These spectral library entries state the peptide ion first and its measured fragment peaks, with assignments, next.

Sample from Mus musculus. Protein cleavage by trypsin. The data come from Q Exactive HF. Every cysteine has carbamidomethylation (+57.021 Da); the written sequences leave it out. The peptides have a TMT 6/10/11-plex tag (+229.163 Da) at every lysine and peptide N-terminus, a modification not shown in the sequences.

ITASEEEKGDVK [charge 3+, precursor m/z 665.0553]
159.1333: 2; 173.1499: 7; 175.1566: 3; 176.1600: 8;
186.1532: 5; 188.1598: 6; 229.1669: 3; 230.1705: 100 [cleaved tag];
315.2596: 20 [a1]; 343.2546: 22 [b1]; 376.2762: 20 [y1]; 444.3035: 10 [b2];
475.3447: 38 [y2]; 502.8304: 8 [y5^2]; 515.3420: 9 [b3]; 530.3137: 3 [internal-KGD];
590.3718: 6 [y3]; 602.3723: 3 [b4]; 647.3926: 15 [y4]; 731.4109: 8 [b5];
739.9096: 5 [y9^2]; 759.9081: 16 [b10^2]; 775.4274: 4 [y10^2]; 775.9279: 5 [y10^2 isotope];
825.9495: 11 [y11^2]; 860.4600: 8 [b6]; 909.5057: 7; 918.0164: 10;
918.5157: 22; 989.4982: 5 [b7]; 1176.5571: 4; 1360.6788: 4;
1361.6744: 7; 1364.6836: 5; 1495.7737: 4; 1496.7721: 5;
1677.8822: 3; 1678.8846: 5; 1680.8966: 3; 1682.9214: 4
Probability correct: 99%

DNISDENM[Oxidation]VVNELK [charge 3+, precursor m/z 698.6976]
102.0556: 26 [Imm-E]; 104.0534: 18 [Imm-M]; 110.0719: 32; 120.0813: 10;
175.1192: 9; 226.0827: 9 [internal-EN-H2O]; 230.1706: 96 [cleaved tag]; 244.0931: 9 [internal-EN];
245.0772: 9 [internal-DE]; 251.0682: 14; 343.2545: 13; 345.1978: 10 [b1];
376.2763: 100 [y1]; 444.2659: 14; 447.3137: 42; 459.2407: 21 [b2];
472.2979: 15; 489.3606: 34 [y2]; 536.3083: 10; 544.3306: 12 [a3];
548.3619: 51; 550.7573: 14; 572.3253: 39 [b3]; 577.7808: 17;
582.7571: 13; 587.3252: 41 [y8-H2O^2]; 607.3440: 8; 618.4036: 14 [y3];
659.3571: 19 [b4]; 661.4462: 23; 688.3731: 8; 716.3674: 37;
732.4478: 33 [y4]; 774.3849: 46 [b5]; 790.4896: 8; 831.5163: 16 [y5];
845.4108: 19; 903.4276: 28 [b6]; 989.4661: 49; 1017.4695: 29 [b7]
Probability correct: 99%

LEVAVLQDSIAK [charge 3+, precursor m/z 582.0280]
101.0715: 8 [Imm-Q]; 173.1287: 5; 175.1189: 4; 199.1082: 7;
227.0664: 6; 227.1029: 5; 230.1704: 22 [cleaved tag]; 242.1502: 8 [internal-LQ];
244.0927: 9 [internal-QD]; 262.1513: 20; 296.0876: 3; 313.1142: 5;
315.2601: 4 [a1]; 340.1513: 3; 343.2543: 7 [b1]; 357.1765: 3 [internal-LQD];
376.2761: 31 [y1]; 381.1765: 3; 444.3034: 3 [a2]; 446.3097: 4;
447.3133: 79 [y2]; 472.2973: 28 [b2]; 543.3713: 6 [a3]; 560.3979: 11 [y3];
571.3660: 40 [b3]; 614.4087: 7 [a4]; 638.3312: 3; 641.4005: 4;
642.4033: 100 [b4]; 647.4294: 14 [y4]; 713.4769: 10 [a5]; 740.4686: 4;
741.4721: 65 [b5]; 762.4573: 10 [y5]; 822.4124: 5; 823.4146: 11;
854.5567: 12 [b6]; 873.4868: 3 [y6-NH3]; 952.4589: 10; 1049.5095: 3
Probability correct: 99%

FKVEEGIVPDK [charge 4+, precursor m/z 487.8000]
102.0555: 5 [Imm-E]; 136.0760: 3; 185.0922: 3; 230.1704: 29 [cleaved tag];
292.7021: 4; 294.6814: 24 [y3^2]; 315.2126: 7; 356.7317: 5;
367.7521: 9 [b2^2]; 370.7289: 15; 375.2732: 3; 376.2760: 60 [y1];
403.2888: 7; 417.2861: 8 [b3^2]; 427.2712: 4; 447.3139: 4;
467.8105: 8; 481.3068: 3; 481.8077: 29 [b4^2]; 491.3032: 37 [y2];
505.3187: 7; 532.3322: 16; 545.8295: 4; 546.3294: 43 [b5^2];
552.8441: 5; 554.3506: 2; 560.8418: 8; 572.3621: 4;
574.3392: 12; 574.8401: 100 [b6^2]; 587.3525: 3; 588.3561: 57 [y3];
616.8836: 3; 617.3847: 32; 631.3828: 7 [b7^2]; 740.4498: 4;
990.5480: 3; 991.5474: 6; 1076.6387: 3; 1148.6735: 9 [b6]
Probability correct: 99%

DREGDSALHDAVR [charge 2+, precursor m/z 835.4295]
110.0717: 56 [Imm-H]; 112.0874: 9 [Imm-R-NH3]; 116.0710: 8; 158.0926: 12 [y1-NH3];
175.1191: 84 [y1]; 230.1703: 19 [cleaved tag]; 253.0933: 22 [internal-HD]; 324.1303: 7 [internal-HDA];
345.1976: 21 [b1]; 345.2243: 100 [y3]; 458.1997: 10 [internal-REGD]; 459.2768: 16;
460.2511: 9 [y4]; 501.2990: 10 [b2]; 537.2761: 8 [b8^2]; 597.3094: 8 [y5];
605.8055: 8 [b9^2]; 654.8104: 17 [b10-NH3^2]; 663.3209: 50 [b10^2]; 663.8228: 54 [b10^2 isotope];
698.8380: 9 [b11^2]; 699.3383: 12 [b11^2 isotope]; 730.4068: 8; 785.3649: 21 [b5-NH3];
802.3903: 50 [b5]; 805.9115: 12; 826.4236: 8 [parent-H2O^2]; 826.9189: 28 [parent-NH3^2];
827.4171: 41 [parent-NH3^2 isotope]; 868.4645: 42 [y8]; 872.3969: 7 [b6-NH3]; 943.4335: 13 [b7-NH3];
960.4608: 9 [b7]; 1040.5129: 9 [y10]; 1045.5486: 19 [a8]; 1056.5179: 13 [b8-NH3];
1073.5446: 12 [b8]; 1308.6172: 8; 1325.6307: 16 [b10]; 1326.6340: 18 [b10 isotope]
Probability correct: 99%